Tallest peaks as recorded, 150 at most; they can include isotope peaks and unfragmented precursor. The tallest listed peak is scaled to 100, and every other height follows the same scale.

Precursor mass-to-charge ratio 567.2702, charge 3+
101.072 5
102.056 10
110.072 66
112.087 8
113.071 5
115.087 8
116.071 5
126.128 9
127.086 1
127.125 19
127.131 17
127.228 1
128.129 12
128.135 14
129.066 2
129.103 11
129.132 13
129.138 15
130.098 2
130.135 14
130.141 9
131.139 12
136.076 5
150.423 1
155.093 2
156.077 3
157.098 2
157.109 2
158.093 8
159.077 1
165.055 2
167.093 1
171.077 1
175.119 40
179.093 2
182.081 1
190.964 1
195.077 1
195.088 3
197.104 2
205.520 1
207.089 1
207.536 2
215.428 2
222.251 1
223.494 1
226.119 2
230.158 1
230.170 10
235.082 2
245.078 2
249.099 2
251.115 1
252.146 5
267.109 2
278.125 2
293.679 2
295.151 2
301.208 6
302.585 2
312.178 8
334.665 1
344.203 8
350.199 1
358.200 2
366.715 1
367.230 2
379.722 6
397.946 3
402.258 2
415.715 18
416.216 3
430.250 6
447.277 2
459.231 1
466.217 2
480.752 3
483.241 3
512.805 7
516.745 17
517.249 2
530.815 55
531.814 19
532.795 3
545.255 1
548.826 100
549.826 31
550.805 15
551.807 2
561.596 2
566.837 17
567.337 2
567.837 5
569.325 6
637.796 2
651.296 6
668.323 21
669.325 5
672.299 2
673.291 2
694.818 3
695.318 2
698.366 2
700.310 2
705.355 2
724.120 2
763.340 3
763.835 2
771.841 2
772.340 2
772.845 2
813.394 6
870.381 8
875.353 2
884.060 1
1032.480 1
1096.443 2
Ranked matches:
1. [TMT6plex]-AEREDSDGQGNHR [very high, 99%]
Theoretical neutral mass: 1698.7873 Da; Backbone bonds with an ion: 12 of 12; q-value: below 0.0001; From protein: Solute carrier family 12 member 4 (Slc12a4, Q9JIS8); Species: Mus musculus
Fragment assignments: 110.072 is immonium H, 175.119 is y_1, 668.323 is y_6, 127.125 is tag reporter, 415.715 is b_5^2+, 127.131 is tag reporter, 516.745 is b_7^2+, 129.138 is tag reporter, 130.135 is tag reporter, 128.135 is tag reporter, 129.132 is tag reporter, 131.139 is tag reporter, 128.129 is tag reporter, 230.170 is whole tag, 102.056 is immonium E, 130.141 is tag reporter, 126.128 is tag reporter, 158.093 is y_1-NH3, 312.178 is y_2, 870.381 is y_8, 112.087 is immonium R-NH3, 569.325 is b_3-NH3, 651.296 is y_6-NH3, 813.394 is b_5-NH3, 301.208 is b_1, 430.250 is b_2, 669.325 is y_6 isotope, 101.072 is immonium Q, 416.216 is b_5^2+ isotope, 483.241 is y_4, 763.340 is b_12^2+, 694.818 is b_11^2+, 295.151 is y_2-NH3, 517.249 is b_7^2+ isotope, 698.366 is b_4-NH3, 293.679 is b_3^2+, 402.258 is a_2, 763.835 is b_12^2+ isotope, 157.109 is y_1-H2O, 637.796 is b_10^2+, 1096.443 is y_10-H2O, 466.217 is y_4-NH3, 561.596 is parent-NH3^3+, 245.078 is int ED, 358.200 is b_4^2+, 695.318 is b_11^2+ isotope, 459.231 is b_6^2+, 545.255 is b_8^2+, 1032.480 is b_7, 334.665 is y_6^2+

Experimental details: The sample was taken from Mus musculus. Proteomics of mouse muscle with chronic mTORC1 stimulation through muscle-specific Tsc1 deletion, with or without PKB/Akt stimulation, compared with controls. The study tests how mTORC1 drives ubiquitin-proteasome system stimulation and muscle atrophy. Sample details: material: skeletal muscle. enzyme=trypsin. Data acquired on Q Exactive HF.